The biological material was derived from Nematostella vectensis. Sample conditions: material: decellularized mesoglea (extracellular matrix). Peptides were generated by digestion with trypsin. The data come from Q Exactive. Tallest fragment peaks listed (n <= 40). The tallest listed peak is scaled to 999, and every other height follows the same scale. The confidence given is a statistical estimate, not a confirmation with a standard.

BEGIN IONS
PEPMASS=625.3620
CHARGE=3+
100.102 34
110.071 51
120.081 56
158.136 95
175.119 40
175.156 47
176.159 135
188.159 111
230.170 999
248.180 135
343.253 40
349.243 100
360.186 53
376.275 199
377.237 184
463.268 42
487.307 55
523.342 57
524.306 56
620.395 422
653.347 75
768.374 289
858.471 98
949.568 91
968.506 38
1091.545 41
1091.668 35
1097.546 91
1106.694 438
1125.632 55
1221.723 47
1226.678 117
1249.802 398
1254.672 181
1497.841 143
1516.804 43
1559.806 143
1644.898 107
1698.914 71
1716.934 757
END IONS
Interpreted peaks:
376.275: y1 +K[TMT6plex]
523.342: y2 +F
620.395: y3 +P
1106.694: y5 +K[TMT6plex]E
1221.723: y6 +D
1497.841: y8 +FE
377.237: b1 +[TMT6plex]-F
524.306: b2 +F
653.347: b3 +E
768.374: b4 +D
1125.632: b5 +K[TMT6plex]
1254.672: b6 +E
349.243: a1
1226.678: a6
120.081: imm(F)
230.170: intact tag
Possible sequences:
1) [TMT6plex]-FFEDK[TMT6plex]EPFK[TMT6plex] (high)
Calculated monoisotopic mass: 1873.0594 Da
Mass error: +2.5 ppm
Intensity explained: 55%
Bond coverage: 8 of 8
Source protein: Calnexin (NEMVEDRAFT_v1g80092, A7RFV3)
Location: 324-332
Taxon: Nematostella vectensis
Precursor neutral mass: 1873.064 Da
Stretches of unproven order: none